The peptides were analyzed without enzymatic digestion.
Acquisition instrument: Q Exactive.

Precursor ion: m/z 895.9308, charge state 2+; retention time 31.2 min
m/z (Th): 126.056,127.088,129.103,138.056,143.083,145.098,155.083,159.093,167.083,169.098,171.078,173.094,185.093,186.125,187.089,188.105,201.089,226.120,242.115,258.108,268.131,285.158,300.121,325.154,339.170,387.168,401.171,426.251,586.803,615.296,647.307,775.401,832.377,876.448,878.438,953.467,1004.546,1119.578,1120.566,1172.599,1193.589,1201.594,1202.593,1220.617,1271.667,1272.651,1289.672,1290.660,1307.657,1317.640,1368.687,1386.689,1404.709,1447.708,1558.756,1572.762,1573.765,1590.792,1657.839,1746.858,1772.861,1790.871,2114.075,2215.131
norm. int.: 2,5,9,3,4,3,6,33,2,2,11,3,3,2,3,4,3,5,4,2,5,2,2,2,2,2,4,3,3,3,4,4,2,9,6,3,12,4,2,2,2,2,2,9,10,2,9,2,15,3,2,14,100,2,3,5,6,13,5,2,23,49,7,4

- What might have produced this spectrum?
  EAWPSTDKTKREEVD
Probability: 99%
Other possibilities: -

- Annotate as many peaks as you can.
  * 159.093 = imm W
* 167.083 = PS-H2O internal
* 173.094 = a2
* 185.093 = PS internal
* 201.089 = b2
* 387.168 = b3
* 401.171 = PSTD internal
* 647.307 = y5
* 775.401 = y6
* 876.448 = y7
* 1004.546 = y8
* 1119.578 = y9
* 1220.617 = y10
* 1307.657 = y11
* 1386.689 = y12-H2O
* 1404.709 = y12
* 1558.756 = b13
* 1572.762 = y13-H2O
* 1573.765 = y13-NH3
* 1590.792 = y13
* 1657.839 = b14
* 1790.871 = prec